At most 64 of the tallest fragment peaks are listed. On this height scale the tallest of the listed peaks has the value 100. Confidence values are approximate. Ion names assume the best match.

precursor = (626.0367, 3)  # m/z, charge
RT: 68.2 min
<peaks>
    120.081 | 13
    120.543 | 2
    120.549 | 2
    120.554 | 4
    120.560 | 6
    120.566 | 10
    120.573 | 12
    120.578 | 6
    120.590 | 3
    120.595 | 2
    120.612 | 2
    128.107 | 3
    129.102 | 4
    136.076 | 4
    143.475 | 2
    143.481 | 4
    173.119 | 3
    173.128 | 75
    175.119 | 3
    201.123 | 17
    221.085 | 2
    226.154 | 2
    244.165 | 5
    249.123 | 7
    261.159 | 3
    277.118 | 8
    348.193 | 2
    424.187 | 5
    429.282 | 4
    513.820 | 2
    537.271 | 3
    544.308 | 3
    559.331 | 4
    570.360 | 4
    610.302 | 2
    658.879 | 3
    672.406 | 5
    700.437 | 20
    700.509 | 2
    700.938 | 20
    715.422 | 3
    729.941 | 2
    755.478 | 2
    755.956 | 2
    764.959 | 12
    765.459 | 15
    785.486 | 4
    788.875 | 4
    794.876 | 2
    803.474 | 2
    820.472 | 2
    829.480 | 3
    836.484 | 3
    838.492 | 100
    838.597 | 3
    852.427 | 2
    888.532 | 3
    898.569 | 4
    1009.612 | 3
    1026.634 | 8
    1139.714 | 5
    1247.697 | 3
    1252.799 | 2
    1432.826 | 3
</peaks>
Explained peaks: y(2) +PK 244.165 | y(3) +K[+57.0215] 429.282 | y(4) +D 544.308 | y(5) +K 672.406 | y(6) +L 785.486 | y(7) +L 898.569 | y(8) +Q 1026.634 | y(8) 2+ 513.820 | y(9) +I 1139.714 | y(9) 2+ 570.360 | y(10) +L 1252.799 | y(11) 2+ +F 700.437 | y(12) 2+ +E 764.959 | y(13) 2+ +F 838.492 | y(13) 3+ 559.331 | b(2) +TV 201.123 | b(3) +F 348.193 | y(1)-H2O 129.102 | y(2)-H2O 226.154 | y(8)-NH3 1009.612 | y(12)-H2O 2+ 755.956 | y(13)-H2O 2+ 829.480 | a(2) 173.128 | internal FE-CO 249.123 | internal FL 261.159 | internal FE 277.118 | internal FEF 424.187 | internal FEFL 537.271 | imm F 120.081 | y(11) 2+ 13C 700.938 | y(12) 2+ 13C 765.459
Rank 1: TVFEFLIQLLKDK[+57.0215]PK
Conf.: very likely, 90%
Close rivals: none
Molecular formula: C90H146N20O23
Precursor error: +0.7 ppm
Bonds covered: 12 of 14
Species: Caenorhabditis elegans

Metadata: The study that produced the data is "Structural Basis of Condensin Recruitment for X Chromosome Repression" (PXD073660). The sample was obtained from Caenorhabditis elegans. Recombinant proteins cross-linked with 0.5 mM BS3, cross-linked bands excised from SDS-PAGE, in-gel trypsin digest; Vanquish Neo with 50 cm µPAC Neo column, 60 min gradient; Orbitrap Ascend DDA, stepped HCD. Sample conditions: treatment: BS3 cross-linking; dose: 0.5 mM BS3; extract: in-gel trypsin digest of cross-linked bands. Digestion protease: trypsin. The peptides were measured on Orbitrap Ascend.